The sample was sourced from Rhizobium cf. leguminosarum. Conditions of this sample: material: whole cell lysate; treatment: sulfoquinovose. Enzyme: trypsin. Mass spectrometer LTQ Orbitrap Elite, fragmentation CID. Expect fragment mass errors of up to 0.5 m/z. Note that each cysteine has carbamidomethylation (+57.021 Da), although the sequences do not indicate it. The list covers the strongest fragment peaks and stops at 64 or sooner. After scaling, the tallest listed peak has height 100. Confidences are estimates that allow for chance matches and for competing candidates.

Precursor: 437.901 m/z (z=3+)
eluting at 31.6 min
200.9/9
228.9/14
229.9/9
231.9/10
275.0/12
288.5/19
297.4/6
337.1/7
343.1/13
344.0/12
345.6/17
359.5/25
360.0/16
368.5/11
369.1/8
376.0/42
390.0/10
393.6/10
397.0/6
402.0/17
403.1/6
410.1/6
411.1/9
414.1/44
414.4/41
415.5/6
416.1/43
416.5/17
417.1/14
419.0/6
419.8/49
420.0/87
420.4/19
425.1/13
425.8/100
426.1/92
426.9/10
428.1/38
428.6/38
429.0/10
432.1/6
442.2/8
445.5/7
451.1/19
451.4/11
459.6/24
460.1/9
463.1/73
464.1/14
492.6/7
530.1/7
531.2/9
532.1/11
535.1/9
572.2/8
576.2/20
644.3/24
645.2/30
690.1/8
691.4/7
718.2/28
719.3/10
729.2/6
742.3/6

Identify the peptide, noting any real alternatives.
ELHELNLSTGAK, 98%

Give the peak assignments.
* 275.0 = y3
* 288.5 = y6^2+
* 345.6 = y7^2+
* 368.5 = b6^2+
* 376.0 = y4
* 425.1 = b7^2+
* 432.1 = precursor-18^3+
* 463.1 = y5
* 464.1 = y5 isotope
* 535.1 = y10^2+
* 576.2 = y6
* 690.1 = y7

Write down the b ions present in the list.
b6 and b7.

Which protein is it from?
Gluconolaconase (A4U53_27530, A0A179BJL8, Rhizobium leguminosarum), residues 41 to 52; number of other genes with the same peptide: 10.